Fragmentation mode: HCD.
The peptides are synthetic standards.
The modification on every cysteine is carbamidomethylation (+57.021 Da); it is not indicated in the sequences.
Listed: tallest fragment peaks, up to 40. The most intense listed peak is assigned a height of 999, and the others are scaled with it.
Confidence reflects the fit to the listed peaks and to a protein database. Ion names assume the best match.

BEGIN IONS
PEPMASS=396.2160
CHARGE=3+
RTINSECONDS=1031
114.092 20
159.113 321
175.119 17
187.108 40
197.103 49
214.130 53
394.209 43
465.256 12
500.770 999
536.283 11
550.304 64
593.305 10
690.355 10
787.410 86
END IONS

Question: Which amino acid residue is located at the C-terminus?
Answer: Arginine, written R.

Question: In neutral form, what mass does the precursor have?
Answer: 1185.626 Da; that is (m/z − 1.00728) times 3.

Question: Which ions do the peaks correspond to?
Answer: [(159.113, "a_2"), (175.119, "y_1"), (187.108, "b_2"), (214.130, "int. GR"), (394.209, "y_7²⁺"), (500.770, "y_9²⁺"), (536.283, "y_4"), (550.304, "y_10²⁺"), (593.305, "y_5"), (690.355, "y_6"), (787.410, "y_7")]

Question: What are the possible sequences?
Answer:
1. SVGRPPGPYTR, probability 99%

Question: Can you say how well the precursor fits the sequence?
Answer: The deviation from the calculated m/z of 396.2158 is +0.6 ppm.

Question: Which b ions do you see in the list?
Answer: b2.

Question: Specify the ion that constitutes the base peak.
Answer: Peak at m/z 500.770, assigned y_9²⁺: the last 9 residues (GRPPGPYTR), charge 2+.

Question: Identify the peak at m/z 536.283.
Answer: It is y_4 at m/z 536.283: the last 4 residues (PYTR), charge 1+.